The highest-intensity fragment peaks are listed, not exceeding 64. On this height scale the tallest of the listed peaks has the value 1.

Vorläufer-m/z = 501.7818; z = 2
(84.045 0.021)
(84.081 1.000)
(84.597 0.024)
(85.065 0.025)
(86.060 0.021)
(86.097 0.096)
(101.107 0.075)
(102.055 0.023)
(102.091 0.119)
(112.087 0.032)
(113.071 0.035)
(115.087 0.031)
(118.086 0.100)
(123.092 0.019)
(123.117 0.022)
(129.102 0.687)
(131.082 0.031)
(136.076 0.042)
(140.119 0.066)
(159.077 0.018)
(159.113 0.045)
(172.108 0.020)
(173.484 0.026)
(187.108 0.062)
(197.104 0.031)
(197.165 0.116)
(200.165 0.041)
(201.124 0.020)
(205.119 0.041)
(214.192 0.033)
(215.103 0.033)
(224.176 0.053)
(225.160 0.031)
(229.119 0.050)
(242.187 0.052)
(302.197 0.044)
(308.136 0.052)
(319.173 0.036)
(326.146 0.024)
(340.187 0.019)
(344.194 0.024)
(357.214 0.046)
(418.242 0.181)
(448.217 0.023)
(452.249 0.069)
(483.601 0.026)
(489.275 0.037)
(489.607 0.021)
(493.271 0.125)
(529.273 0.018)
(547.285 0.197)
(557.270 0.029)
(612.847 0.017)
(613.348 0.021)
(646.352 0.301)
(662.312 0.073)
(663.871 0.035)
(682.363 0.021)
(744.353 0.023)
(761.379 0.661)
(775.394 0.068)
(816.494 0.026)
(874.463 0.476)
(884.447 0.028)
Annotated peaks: y1 +V = 118.086 | y2 +S = 205.119 | y4 +GR = 418.242 | y5 +E = 547.285 | y6 +V = 646.352 | y7 +D = 761.379 | y8 +L = 874.463 | b2 +KL = 242.187 | b3 +D = 357.214 | y2-H2O = 187.108 | y3-NH3 = 344.194 | y5-H2O = 529.273 | y7-NH3 = 744.353 | b2-H2O = 224.176 | b2-NH3 = 225.160 | b3-NH3 = 340.187 | a1 = 101.107 | a2 = 214.192 | prec-NH3++ = 493.271 | LD-CO internal = 201.124 | DV internal = 215.103 | LD internal = 229.119 | Imm-E-H2O = 84.045 | Imm-K-NH3 = 84.081 | Imm-L/I = 86.097 | Imm-E = 102.055 | Imm-R-NH3 = 112.087
Peptide candidates:
  KLDVEGRSV [almost certain, 99%]
Mods: none
Theoretical neutral mass: 1001.5506 Da
Matched intensity: 65%
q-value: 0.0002
Protein's organism: Homo sapiens

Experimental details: Taxon: Homo sapiens. Take into account that no protease digestion was applied to these peptides. Data were collected with HCD fragmentation on Orbitrap Fusion.